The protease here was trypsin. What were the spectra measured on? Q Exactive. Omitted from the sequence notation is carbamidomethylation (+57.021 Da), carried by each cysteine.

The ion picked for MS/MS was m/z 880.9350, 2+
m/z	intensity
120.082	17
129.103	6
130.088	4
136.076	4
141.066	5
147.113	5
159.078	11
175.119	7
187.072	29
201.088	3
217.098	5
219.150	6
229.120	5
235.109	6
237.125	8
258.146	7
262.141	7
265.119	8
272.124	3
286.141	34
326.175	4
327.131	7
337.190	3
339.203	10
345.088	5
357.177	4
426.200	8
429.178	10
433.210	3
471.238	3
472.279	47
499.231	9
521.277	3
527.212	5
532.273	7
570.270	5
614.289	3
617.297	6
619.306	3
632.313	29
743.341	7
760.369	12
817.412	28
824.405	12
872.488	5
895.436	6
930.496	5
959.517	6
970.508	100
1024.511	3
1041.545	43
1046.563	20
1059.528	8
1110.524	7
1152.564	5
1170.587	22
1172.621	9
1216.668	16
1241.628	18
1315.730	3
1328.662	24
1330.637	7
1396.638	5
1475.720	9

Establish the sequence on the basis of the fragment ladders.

The precursor sits at m/z 880.9350 with charge 2+, so the neutral mass is 1759.855 Da.

y ions read from the C-terminal end; the starting point is water plus a proton (19.018):
y1 147.113: +128.095 = K
y2 262.141: +115.028 = D
y4 472.279: +210.138 = perhaps L/I + P (order unknown)
y5 632.313: +160.034 = C(+57.02)
y6 760.369: +128.056 = Q
y8 970.508: +210.139 = perhaps L/I + P (order unknown)
y9 1041.545: +71.037 = A
y10 1170.587: +129.042 = E
y11 1241.628: +71.041 = A
y12 1328.662: +87.034 = S
y13 1475.720: +147.058 = F
From the last y ion to the intact peptide (MH+): 285.14 = perhaps E + R, or V + W (order unknown)

b fragments, read from the N-terminus, starting with one proton (1.007):
b 187.072: +186.065 = perhaps W, or A + D, or E + G (order unknown)
b 286.141: +99.069 = V
b 433.210: +147.069 = F

Sequence with mass gaps: <186.065>VFSAEA<210.139>QC<210.138>DK.

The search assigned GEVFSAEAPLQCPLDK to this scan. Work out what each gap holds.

The gap of 186.065 is GE, calculated 186.064.
The gap of 210.139 is PL, calculated 210.137.
The gap of 210.138 is PL, calculated 210.137.
The whole peptide comes to 1759.845 Da, against 1759.855 measured.

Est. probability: 99%
Ions assigned:
* 147.113 = y1
* 262.141 = y2
* 472.279 = y4
* 632.313 = y5
* 760.369 = y6
* 970.508 = y8
* 1041.545 = y9
* 521.277 = y9++
* 1170.587 = y10
* 1241.628 = y11
* 1328.662 = y12
* 1475.720 = y13
* 187.072 = b2
* 286.141 = b3
* 433.210 = b4
* 129.103 = y1-H2O
* 130.088 = y1-NH3
* 743.341 = y6-NH3
* 1024.511 = y9-NH3
* 159.078 = a2
* 258.146 = a3
* 201.088 = int AE
* 217.098 = int FS-H2O
* 229.120 = int EV
* 235.109 = int FS
* 272.124 = int AEA
* 326.175 = int PLD
* 339.203 = int PLQ
* 120.082 = imm F